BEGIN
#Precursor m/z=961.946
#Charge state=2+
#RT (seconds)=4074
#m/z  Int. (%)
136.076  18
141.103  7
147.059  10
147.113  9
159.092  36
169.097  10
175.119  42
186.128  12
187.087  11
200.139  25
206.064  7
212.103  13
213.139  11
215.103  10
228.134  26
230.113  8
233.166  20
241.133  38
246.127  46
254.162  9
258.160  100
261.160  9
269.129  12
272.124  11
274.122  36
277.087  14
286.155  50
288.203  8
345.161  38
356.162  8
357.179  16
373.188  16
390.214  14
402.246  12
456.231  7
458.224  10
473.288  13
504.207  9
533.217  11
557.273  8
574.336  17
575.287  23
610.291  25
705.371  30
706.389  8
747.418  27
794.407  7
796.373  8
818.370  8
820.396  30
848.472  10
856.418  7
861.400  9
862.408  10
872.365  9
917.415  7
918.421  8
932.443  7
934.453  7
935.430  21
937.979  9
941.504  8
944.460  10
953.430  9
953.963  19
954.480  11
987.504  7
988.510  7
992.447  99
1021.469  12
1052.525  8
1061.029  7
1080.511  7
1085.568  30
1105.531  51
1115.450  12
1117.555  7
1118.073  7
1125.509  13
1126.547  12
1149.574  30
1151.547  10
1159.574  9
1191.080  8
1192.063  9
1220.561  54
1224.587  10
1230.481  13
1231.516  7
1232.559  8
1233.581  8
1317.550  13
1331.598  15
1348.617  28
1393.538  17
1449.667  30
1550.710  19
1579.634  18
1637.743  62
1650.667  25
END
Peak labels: W immonium (159.09), y1 (175.12), internal NL-CO (200.14), internal TQ-H2O (212.10), internal NL (228.13), internal TQ (230.11), a2 (258.16), b2 (286.16), y2 (288.20), internal QDL (357.18), b3 (373.19), y3 (402.25), b4-H2O (456.23), internal TQDL (458.22), y4 (473.29), b5-H2O (557.27), y5 (574.34), b5 (575.29), y6 (705.37), b7 (818.37), y7 (820.40), y8-H2O (917.42), y8-H2O iso1 (918.42), y8 (935.43), precursor-NH3²⁺ (953.43), y9 (992.45), y10 (1105.53), y11 (1220.56), y12-NH3 (1331.60), y12 (1348.62), y13 (1449.67), y14 (1550.71), y15 (1637.74)
Shortlist:
  WVSTTQDLGDDMTANLR (confident)
Mods: none | Formula: C80H127N23O30S | Theoretical neutral mass: 1921.8840 Da | Explained intensity: 50% | Bond coverage: 15 of 16 | Protein: Adhesin domain-containing protein (Esi_0024_0144, D8LJ91) | Position in protein: 105-121 | Protein's organism: Ectocarpus siliculosus | Observed mass: 1921.877 Da | Peptide ends: one end was not made by the enzyme

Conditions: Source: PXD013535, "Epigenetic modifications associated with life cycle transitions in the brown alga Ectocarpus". Origin (species): Ectocarpus siliculosus. Cleaved with trypsin. Spectra were acquired by HCD fragmentation; the instrument was Q Exactive HF-X.